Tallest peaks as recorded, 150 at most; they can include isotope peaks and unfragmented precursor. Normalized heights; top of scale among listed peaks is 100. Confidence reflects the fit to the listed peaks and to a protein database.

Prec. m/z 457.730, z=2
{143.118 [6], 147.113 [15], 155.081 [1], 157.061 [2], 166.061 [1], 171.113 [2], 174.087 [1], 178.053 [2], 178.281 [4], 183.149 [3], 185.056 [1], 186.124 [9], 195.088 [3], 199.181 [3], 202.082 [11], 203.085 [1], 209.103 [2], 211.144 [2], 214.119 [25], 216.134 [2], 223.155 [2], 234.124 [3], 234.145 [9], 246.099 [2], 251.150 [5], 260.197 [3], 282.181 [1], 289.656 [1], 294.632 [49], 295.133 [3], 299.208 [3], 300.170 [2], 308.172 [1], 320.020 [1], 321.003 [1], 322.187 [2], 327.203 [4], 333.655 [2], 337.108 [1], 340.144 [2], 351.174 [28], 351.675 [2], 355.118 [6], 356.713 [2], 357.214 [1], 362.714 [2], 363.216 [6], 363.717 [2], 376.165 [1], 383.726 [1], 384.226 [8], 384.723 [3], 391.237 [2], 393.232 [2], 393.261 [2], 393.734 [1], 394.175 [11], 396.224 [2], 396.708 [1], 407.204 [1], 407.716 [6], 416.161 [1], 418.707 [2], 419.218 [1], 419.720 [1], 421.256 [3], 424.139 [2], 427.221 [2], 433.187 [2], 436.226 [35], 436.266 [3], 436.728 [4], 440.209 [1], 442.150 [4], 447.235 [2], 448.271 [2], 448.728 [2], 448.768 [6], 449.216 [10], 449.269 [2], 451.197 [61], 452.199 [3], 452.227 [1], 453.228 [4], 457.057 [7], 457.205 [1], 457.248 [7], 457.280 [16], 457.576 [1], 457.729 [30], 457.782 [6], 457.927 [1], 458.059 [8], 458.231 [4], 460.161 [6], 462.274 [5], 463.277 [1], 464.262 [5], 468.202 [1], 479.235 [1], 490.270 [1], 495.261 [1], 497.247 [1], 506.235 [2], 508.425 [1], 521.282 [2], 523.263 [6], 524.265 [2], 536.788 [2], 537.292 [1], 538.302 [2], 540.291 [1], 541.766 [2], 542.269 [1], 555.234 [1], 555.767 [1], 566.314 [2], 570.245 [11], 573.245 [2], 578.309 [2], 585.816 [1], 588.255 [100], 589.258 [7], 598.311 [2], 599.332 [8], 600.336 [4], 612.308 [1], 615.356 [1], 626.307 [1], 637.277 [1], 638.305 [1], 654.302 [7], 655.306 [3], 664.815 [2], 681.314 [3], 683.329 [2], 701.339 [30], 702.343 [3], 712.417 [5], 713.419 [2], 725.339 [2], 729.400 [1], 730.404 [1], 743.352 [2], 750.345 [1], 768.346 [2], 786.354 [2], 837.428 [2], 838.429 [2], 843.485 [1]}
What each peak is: y1 +K = 147.113, y2 +S = 234.145, y3 +C(cam) = 394.175, y4 +G = 451.197, y5 +H = 588.255, y5++ = 294.632, y6 +I = 701.339, y6++ = 351.174, y7++ +L = 407.716, b2 +(carb)-GL = 214.119, b3 +I = 327.203, b4 +H = 464.262, b5 +G = 521.282, b6 +C(cam) = 681.314, b7 +S = 768.346, y2-H2O = 216.134, y3-H2O = 376.165, y4-H2O = 433.187, y5-H2O = 570.245, y6-H2O = 683.329, a2 = 186.124, a3 = 299.208, a4 = 436.266, prec-H2O++ = 448.728, prec-NH3++ = 449.216, prec++ = 457.729, int. HG = 195.088, int. IH-CO = 223.155, int. IH = 251.150, int. IHG = 308.172, int. HGC(cam) = 355.118, int. LIHG = 421.256, int. HGC(cam)S = 442.150, int. IHGC(cam) = 468.202, y5++ isotope = 295.133, y6++ isotope = 351.675, y4 isotope = 452.199, y5 isotope = 589.258, y6 isotope = 702.343
Matches: {"(carb)-GLIHGC(cam)SK": 0.90}
Molecular formula: C37H63N13O12S
Calculated mass: 913.4440 Da
Bonds covered: 7 of 7
Protein: Breast cancer type 1 susceptibility protein (BRCA1, P38398)
Taxon: Homo sapiens
Residues the ladder does not order: none

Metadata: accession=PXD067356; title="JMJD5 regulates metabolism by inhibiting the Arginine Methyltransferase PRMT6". Species in the dataset: Homo sapiens and Mus musculus. Experimental condition: genotype: JMJD5 catalytically dead mutant. The digesting enzyme was trypsin. The instrument in this experiment was Orbitrap Fusion Lumos; ions were fragmented by HCD.